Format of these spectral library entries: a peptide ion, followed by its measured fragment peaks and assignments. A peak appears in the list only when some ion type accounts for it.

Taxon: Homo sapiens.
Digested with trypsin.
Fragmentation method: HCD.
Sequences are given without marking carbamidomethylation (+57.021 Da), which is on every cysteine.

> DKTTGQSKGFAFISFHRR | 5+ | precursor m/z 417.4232
110.0717 31 immonium H
120.0811 769 immonium F
131.0816 32 int. TG-CO
159.0767 31 int. TG
175.1196 165 y1
177.1024 80 int. GF-CO
205.0973 46 int. GF
216.1348 35 a2
226.1171 97 b2-H2O
234.6430 35 y3^2+
244.1296 95 b2
272.4926 22 y6^3+
276.1341 26 int. GFA
299.6640 24 y4-NH3^2+
308.1776 71 y4^2+
321.5156 29 y7^3+
327.1659 38 b3-H2O
342.6877 22 y5-H2O^2+
343.1805 75 y5-NH3^2+
345.1763 54 b3
351.6937 999 y5^2+
399.2310 48 y6-H2O^2+
399.7267 77 y6-NH3^2+
404.2302 33 int. KGFA
408.2358 973 y6^2+
428.2149 39 b4-H2O
446.2247 50 b4
451.2529 70 y3-NH3
452.2283 21 b9^2+
468.2836 21 y3
472.7660 21 y7-H2O^2+
473.2543 30 y7-NH3^2+
481.7702 436 y7^2+
484.9347 50 y12^3+
485.2725 52 y12^3+ M+1
516.7568 26 b10-H2O^2+
517.2901 89 y8^2+
525.7647 66 b10^2+
528.2689 32 int. SFHR
546.6263 41 y14^3+
552.2777 35 b11-H2O^2+
552.7773 35 b11-H2O^2+ M+1
561.2844 93 b11^2+
590.8235 24 y9^2+
591.3271 30 y9^2+ M+1
598.3217 36 y4-NH3
603.3075 20 a6
613.3010 24 b6-H2O
619.3332 286 y10^2+
626.3109 19 b12-NH3^2+
631.3071 48 b6
634.8174 28 b12^2+
683.3858 27 y11^2+
685.3536 92 y5-NH3
702.3870 23 y5
718.3412 27 b7
726.8981 30 y12^2+
846.4296 21 b8
ID confidence: 0.99

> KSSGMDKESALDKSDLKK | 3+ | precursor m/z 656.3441
147.1132 395 y1
198.1238 44 b2-H2O
199.1081 30 b2-NH3
216.1346 92 b2
232.0933 27 int. SSG
242.1871 144 int. LK
244.1296 42 int. DK
257.1985 26 y2-H2O
275.2071 135 y2
331.1617 26 int. DKS
359.7261 41 y6^2+
388.2920 341 y3
423.1965 34 b8-H2O^2+
432.2011 68 b8^2+
444.2468 27 int. LDKS
491.2323 27 b5
502.2304 30 b10-H2O^2+
509.3052 42 y9^2+
511.2359 32 b10^2+
552.8204 109 y10^2+
558.7743 31 b11-H2O^2+
567.7804 87 b11^2+
572.3419 79 y5-H2O
589.2377 35 b6-NH3
590.3544 179 y5
606.2538 217 b6
613.6442 102 y17^3+
617.3313 86 y11^2+
625.2927 123 b12^2+
650.3431 403 prec-H2O^3+
650.6715 812 prec-NH3^3+
681.3843 82 y12^2+
689.3394 97 b13^2+
717.3322 33 b7-NH3
718.4452 201 y6
732.8654 28 b14^2+
734.3499 112 b7
738.9119 25 y13^2+
781.3610 27 b15-H2O^2+
781.8610 117 b15-NH3^2+
790.3710 369 b15^2+
824.4280 33 y15-NH3^2+
832.9279 28 y15^2+
833.4738 290 y7
837.9073 41 b16-H2O^2+
846.3774 31 b8-NH3
846.9109 390 b16^2+
863.3975 72 b8
867.4447 32 y16-H2O^2+
876.4521 267 y16^2+
876.9458 351 y16^2+ M+1
901.9496 69 b17-H2O^2+
902.4489 120 b17-NH3^2+
910.9588 468 b17^2+
919.9651 999 y17^2+
946.5580 163 y8
950.4289 28 b9
1017.5994 113 y9
1021.4683 32 b10
1104.6237 114 y10
1134.5645 56 b11
1215.6626 34 y11-H2O
1233.6754 75 y11
1249.5670 73 b12
ID confidence: 0.99